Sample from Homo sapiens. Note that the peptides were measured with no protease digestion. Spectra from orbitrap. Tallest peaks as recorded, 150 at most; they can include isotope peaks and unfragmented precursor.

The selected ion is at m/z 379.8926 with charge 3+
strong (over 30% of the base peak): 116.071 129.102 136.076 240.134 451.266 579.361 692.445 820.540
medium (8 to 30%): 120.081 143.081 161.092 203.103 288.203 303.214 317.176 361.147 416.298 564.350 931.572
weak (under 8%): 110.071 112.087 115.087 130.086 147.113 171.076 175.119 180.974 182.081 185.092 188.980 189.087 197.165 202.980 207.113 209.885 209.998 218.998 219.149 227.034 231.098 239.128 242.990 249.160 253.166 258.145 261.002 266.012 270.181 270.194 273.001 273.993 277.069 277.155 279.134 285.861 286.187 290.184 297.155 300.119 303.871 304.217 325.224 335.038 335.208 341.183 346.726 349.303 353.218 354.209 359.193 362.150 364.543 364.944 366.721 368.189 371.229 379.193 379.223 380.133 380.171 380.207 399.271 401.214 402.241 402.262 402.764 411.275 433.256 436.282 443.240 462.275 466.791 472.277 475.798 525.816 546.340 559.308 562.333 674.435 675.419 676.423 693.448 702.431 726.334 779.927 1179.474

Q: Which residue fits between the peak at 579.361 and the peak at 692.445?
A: Taking the difference yields 113.084, in agreement with leucine or isoleucine (L/I), residue mass 113.084.

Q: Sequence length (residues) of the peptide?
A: The peptide has 9 residues.

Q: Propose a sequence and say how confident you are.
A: STEKIYIRK (prob. 0.99)

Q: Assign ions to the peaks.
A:
112.087 → immonium R-NH3
129.102 → y1-H2O
130.086 → y1-NH3
136.076 → immonium Y
147.113 → y1
161.092 → a2
171.076 → b2-H2O
189.087 → b2
203.103 → int. TE-CO
231.098 → int. TE
240.134 → int. EK-H2O
249.160 → int. IY-CO
258.145 → int. EK
270.194 → int. IR
277.155 → int. IY
286.187 → y2-NH3
290.184 → y4^2
300.119 → b3-H2O
303.214 → y2
304.217 → y2 isotope
341.183 → int. TEK-H2O
346.726 → y5^2
353.218 → int. EKI-H2O
359.193 → int. TEK
371.229 → int. EKI
399.271 → y3-NH3
402.262 → y6-NH3^2
416.298 → y3
433.256 → int. YIR
472.277 → int. TEKI
525.816 → y8^2
546.340 → int. IYIR
559.308 → b5
562.333 → y4-NH3
579.361 → y4
675.419 → y5-NH3
676.423 → y5-NH3 isotope
692.445 → y5
693.448 → y5 isotope
820.540 → y6
931.572 → y7-H2O

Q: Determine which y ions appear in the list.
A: y1, y2, y3, y4, y5, y6 and y8.

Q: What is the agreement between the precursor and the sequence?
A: The calculated m/z is 379.8924, so the error is +0.5 ppm.